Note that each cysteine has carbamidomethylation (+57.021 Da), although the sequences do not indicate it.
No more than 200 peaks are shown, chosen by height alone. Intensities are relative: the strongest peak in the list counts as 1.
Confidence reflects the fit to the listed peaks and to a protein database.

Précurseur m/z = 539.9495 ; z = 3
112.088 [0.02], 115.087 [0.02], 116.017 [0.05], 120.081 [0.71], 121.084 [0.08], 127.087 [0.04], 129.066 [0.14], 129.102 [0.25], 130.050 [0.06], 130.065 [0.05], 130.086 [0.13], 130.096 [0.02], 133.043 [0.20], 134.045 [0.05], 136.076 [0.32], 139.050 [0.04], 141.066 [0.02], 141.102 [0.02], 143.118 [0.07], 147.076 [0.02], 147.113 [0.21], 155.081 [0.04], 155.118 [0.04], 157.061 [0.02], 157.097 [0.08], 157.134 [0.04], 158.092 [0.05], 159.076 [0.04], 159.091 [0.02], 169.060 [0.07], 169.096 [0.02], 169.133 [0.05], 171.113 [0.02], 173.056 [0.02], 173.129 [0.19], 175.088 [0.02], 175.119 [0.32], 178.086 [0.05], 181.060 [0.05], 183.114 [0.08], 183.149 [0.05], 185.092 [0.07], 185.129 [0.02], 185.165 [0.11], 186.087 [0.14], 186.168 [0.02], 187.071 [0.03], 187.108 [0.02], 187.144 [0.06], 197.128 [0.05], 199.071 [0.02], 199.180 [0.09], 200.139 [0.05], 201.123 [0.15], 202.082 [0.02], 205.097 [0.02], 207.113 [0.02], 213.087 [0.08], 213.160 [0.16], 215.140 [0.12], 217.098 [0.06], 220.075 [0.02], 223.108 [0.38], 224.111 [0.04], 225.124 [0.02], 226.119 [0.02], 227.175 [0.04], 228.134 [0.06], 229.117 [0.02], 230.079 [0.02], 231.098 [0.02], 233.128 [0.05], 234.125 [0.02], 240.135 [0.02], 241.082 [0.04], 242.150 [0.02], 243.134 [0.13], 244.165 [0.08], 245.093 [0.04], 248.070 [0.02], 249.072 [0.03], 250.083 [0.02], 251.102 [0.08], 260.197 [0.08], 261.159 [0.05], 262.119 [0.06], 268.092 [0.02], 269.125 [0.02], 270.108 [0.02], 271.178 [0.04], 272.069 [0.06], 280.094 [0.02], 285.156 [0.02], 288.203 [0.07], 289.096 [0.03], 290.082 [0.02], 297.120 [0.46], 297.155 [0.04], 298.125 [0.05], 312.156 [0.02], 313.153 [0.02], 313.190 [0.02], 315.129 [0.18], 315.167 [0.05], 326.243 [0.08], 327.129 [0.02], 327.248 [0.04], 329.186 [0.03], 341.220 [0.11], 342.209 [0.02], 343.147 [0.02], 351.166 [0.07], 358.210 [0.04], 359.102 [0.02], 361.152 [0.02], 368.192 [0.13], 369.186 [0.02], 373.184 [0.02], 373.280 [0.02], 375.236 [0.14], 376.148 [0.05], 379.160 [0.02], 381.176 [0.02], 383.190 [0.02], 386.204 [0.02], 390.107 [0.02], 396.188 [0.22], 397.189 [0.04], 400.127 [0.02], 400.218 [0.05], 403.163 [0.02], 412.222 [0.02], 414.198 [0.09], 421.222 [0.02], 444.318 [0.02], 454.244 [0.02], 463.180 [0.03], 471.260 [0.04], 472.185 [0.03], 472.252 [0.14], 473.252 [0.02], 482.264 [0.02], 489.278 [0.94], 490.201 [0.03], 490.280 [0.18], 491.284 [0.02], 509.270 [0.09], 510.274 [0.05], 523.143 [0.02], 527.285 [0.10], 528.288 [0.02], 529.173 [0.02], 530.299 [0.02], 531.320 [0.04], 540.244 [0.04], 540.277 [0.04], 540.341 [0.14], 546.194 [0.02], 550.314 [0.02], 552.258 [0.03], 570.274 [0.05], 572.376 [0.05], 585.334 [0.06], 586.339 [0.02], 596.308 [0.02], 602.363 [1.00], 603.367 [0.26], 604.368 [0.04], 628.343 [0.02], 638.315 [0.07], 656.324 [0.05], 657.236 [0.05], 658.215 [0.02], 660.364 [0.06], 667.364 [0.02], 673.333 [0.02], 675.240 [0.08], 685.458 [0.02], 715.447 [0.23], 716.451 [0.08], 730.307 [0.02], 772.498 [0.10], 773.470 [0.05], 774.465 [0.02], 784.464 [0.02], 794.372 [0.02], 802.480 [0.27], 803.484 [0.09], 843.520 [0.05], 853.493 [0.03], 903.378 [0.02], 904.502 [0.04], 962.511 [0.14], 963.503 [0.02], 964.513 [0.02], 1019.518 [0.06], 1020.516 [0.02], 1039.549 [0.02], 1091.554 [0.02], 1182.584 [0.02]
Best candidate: EGQVLECSLINSIR
Reliability: 0.99
PTMs: only the fixed ones
Molecular formula: C67H116N20O24S
Monoisotopic mass: 1616.8192 Da
Precursor mass error: +4.6 ppm
Share of listed intensity explained: 55%
Protein: 1-phosphatidylinositol 4,5-bisphosphate phosphodiesterase beta-4 (PLCB4, Q15147)
Protein positions: 56-69
Organism: Homo sapiens
Observed mass: 1616.827 Da
Stretches of unproven order: E1-G2
Interpreted peaks: {"112.09": "imm R-NH3", "133.04": "imm C(cam)", "134.05": "imm C(cam) 13C", "158.09": "y1-NH3", "159.08": "a2", "169.06": "b2-H2O", "173.13": "int(SL-CO)", "175.12": "y1", "183.11": "int(SL-H2O)", "185.17": "int(VL-CO)", "186.09": "int(GQ)", "186.17": "int(VL-CO) 13C", "187.07": "b2", "199.18": "int(LI-CO)", "200.14": "int(QV-CO)", "201.12": "int(SL)", "202.08": "int(NS)", "213.16": "int(VL)", "215.14": "int(LE-CO)", "220.08": "int(CS-CO)", "225.12": "int(LE-H2O)", "227.18": "int(LI)", "228.13": "int(QV)", "243.13": "int(LE)", "248.07": "int(CS)", "271.18": "y2-NH3", "272.07": "int(EC-H2O)", "285.16": "int(GQV)", "288.20": "y2", "290.08": "int(EC)", "297.12": "b3-H2O", "297.16": "int(INS-H2O)", "298.13": "b3-H2O 13C", "315.13": "b3", "315.17": "int(INS)", "341.22": "int(QVL)", "343.15": "int(CSL-H2O)", "358.21": "y3-NH3", "361.15": "int(CSL)", "375.24": "y3", "386.20": "a4", "396.19": "b4-H2O", "397.19": "b4-H2O 13C", "403.16": "int(LEC)", "414.20": "b4", "472.25": "y4-NH3", "473.25": "y4-NH3 13C", "489.28": "y4", "490.20": "int(LECS)", "490.28": "y4 13C", "491.28": "y4 13C2", "509.27": "b5-H2O", "510.27": "b5-H2O 13C", "527.29": "b5", "528.29": "b5 13C", "585.33": "y5-NH3", "586.34": "y5-NH3 13C", "602.36": "y5", "603.37": "y5 13C", "604.37": "y5 13C2", "638.32": "b6-H2O", "656.32": "b6", "715.45": "y6", "716.45": "y6 13C", "784.46": "y7-H2O", "802.48": "y7", "803.48": "y7 13C", "962.51": "y8", "1091.55": "y9"}

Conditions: The sample was obtained from Homo sapiens. Sample details: material: cell line; strain: JHOS2. Peptides were generated by digestion with trypsin. Dissociation method: HCD.